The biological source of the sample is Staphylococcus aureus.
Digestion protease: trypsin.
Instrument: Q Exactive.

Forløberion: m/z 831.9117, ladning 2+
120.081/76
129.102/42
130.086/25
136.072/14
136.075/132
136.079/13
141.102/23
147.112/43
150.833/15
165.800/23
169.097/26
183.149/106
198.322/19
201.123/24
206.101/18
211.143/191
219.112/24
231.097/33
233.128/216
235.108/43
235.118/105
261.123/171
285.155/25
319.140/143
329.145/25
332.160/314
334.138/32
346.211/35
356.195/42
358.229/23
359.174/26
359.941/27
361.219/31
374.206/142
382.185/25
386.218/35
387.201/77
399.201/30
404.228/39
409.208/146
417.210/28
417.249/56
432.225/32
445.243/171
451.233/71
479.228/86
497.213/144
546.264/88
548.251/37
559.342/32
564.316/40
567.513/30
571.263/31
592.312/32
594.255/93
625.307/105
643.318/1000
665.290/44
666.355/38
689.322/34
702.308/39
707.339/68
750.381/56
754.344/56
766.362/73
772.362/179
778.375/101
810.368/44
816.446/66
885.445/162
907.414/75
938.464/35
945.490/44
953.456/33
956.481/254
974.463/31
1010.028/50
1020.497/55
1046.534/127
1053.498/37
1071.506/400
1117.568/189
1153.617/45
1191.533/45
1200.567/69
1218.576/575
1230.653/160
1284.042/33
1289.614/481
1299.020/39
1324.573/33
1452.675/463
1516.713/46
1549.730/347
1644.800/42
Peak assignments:
147.11	y1 +K
409.21	y3 +FD
546.26	y4 +H
643.32	y5 +P
772.36	y6 +E
885.45	y7 +L
956.48	y8 +A
1071.51	y9 +D
1218.58	y10 +F
1289.61	y11 +A
1452.68	y12 +Y
1549.73	y13 +P
211.14	b2 +LP
374.21	b3 +Y
445.24	b4 +A
592.31	b5 +F
707.34	b6 +D
778.38	b7 +A
1020.50	b9 +LE
1516.71	b13
129.10	y1-H2O
130.09	y1-NH3
625.31	y5-H2O
754.34	y6-H2O
938.46	y8-H2O
1053.50	y9-H2O
1200.57	y10-H2O
766.36	y13-H2O++
356.20	b3-H2O
689.32	b6-H2O
183.15	a2
346.21	a3
417.25	a4
564.32	a5
750.38	a7
219.11	internal AF
233.13	internal PY-CO
235.11	internal YA
235.12	internal PH
261.12	internal PY
332.16	internal PYA
334.14	internal AFD
382.19	internal PHF
479.23	internal PYAF
497.21	internal PHFD
594.26	internal PYAFD
665.29	internal PYAFDA
120.08	imm. F
136.08	imm. Y
Putative IDs:
- LPYAFDALEPHFDK - confident, 99%
Mods: none; Molecular formula: C80H111N17O22; Cleavages seen: 12 of 13; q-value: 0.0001; Residues the ladder does not order: F12-D13